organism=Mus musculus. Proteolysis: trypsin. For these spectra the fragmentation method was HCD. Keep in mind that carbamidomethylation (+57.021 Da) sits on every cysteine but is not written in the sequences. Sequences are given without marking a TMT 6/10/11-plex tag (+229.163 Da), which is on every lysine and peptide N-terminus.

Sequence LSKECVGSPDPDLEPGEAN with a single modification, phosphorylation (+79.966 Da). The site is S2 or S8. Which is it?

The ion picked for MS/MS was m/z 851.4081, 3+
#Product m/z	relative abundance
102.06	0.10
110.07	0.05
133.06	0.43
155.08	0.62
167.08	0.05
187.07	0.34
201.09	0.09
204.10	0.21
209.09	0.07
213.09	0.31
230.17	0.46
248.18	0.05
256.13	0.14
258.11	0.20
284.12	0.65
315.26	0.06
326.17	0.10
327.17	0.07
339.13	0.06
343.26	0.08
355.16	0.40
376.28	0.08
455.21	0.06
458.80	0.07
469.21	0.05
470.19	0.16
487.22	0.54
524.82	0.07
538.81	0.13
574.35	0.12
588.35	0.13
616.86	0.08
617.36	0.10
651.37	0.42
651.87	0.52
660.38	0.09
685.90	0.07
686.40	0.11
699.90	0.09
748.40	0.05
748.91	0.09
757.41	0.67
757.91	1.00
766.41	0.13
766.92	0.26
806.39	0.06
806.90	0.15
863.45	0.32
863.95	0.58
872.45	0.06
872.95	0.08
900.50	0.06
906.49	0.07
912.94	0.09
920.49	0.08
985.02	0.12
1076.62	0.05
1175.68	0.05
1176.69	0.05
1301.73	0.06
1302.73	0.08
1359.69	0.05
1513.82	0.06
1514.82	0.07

It is S8, and not S2, that fits b5++ at 538.81, b6++ at 588.35 and b7++ at 616.86. Answer: S8 (LSKECVGS[+79.9663]PDPDLEPGEAN).

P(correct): 0.99
Peak labels:
- 133.06: y1 +N
- 204.10: y2 +A
- 487.22: y5 +PGE
- 343.26: b1 +L
- 458.80: b4++ +SKE
- 1076.62: b5 +C
- 538.81: b5++
- 1175.68: b6 +V
- 588.35: b6++
- 616.86: b7++ +G
- 806.39: b10++ +S[+79.9663]PD
- 187.07: y2-NH3
- 469.21: y5-H2O
- 470.19: y5-NH3
- 1301.73: b8-H3PO4
- 651.37: b8-H3PO4++
- 699.90: b9-H3PO4++
- 1513.82: b10-H3PO4
- 757.41: b10-H3PO4++
- 863.45: b12-H3PO4++
- 315.26: a1
- 258.11: int(GEA)
- 284.12: int(EPG)
- 326.17: int(PDL)
- 355.16: int(PGEA)
- 455.21: int(PDLE)
- 102.06: imm E
- 230.17: intact tag
- 617.36: b7++ iso1
- 651.87: b8-H3PO4++ iso1
- 757.91: b10-H3PO4++ iso1
- 863.95: b12-H3PO4++ iso1
- 1176.69: b6 iso1
- 1302.73: b8-H3PO4 iso1
- 1514.82: b10-H3PO4 iso1